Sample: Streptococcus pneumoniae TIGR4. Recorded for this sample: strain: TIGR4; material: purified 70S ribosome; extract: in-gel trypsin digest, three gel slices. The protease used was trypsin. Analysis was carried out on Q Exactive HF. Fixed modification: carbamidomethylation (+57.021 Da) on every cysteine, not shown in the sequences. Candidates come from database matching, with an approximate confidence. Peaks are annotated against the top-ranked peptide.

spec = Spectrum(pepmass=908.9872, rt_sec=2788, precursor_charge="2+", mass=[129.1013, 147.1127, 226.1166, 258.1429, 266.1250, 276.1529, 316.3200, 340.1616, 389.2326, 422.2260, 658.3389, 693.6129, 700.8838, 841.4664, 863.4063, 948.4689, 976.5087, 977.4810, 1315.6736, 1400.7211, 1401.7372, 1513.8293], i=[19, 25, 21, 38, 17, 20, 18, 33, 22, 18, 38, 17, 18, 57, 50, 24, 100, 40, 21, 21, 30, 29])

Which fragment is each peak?
b8	976.5087
y8	841.4664
b7	863.4063
y2-H2O	258.1429
b12++	658.3389
PQGG internal	340.1616
y1	147.1127
y3	389.2326
PQ internal	226.1166
b12	1315.6736
y2	276.1529
y1-H2O	129.1013
b3	422.2260
b2	266.1250

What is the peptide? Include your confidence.
HQRPTNELPQGGIIEK
Certainty: 99%
Other possibilities: nothing close

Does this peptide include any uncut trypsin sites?
There are none.

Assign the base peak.
m/z 976.5087 is b8: the first 8 residues (HQRPTNEL), charge 1+.

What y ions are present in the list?
y1, y2, y3 and y8.

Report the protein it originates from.
Large ribosomal subunit protein uL24 (rplX, P60629), residues 44 to 59.